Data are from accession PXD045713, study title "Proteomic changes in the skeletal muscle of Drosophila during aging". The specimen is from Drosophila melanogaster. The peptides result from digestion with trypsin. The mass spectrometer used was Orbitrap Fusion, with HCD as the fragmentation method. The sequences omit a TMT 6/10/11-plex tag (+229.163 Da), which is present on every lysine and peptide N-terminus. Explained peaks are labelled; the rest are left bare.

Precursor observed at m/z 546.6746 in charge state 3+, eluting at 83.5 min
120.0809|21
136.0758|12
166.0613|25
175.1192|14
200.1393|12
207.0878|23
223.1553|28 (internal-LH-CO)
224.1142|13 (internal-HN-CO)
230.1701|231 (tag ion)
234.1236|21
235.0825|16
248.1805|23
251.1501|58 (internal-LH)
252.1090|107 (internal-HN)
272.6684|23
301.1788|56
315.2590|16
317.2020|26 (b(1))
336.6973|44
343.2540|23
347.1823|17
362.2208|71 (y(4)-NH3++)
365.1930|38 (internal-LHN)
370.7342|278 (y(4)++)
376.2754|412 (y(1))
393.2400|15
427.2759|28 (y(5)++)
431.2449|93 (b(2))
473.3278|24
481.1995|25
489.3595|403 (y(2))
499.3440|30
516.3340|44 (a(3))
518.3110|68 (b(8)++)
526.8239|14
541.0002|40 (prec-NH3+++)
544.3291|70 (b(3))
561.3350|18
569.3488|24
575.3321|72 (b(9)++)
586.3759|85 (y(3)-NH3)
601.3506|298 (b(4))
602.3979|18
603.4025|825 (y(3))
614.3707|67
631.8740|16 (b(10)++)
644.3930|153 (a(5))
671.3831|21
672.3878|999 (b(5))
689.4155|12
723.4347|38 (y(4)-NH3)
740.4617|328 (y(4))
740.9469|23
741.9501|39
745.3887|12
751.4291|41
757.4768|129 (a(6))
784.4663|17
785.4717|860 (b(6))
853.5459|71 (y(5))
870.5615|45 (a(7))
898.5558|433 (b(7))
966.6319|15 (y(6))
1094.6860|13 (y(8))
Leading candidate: SNLGALLHNLK
Match confidence: 99%
Modified residues: only the fixed ones
Chemical formula: C68[13C]8H130N18[15N]2O19
Precursor mass error: -0.6 ppm
Explained intensity: 90%
Backbone bonds with an ion: 10 of 10
Observed mass: 1637.002 Da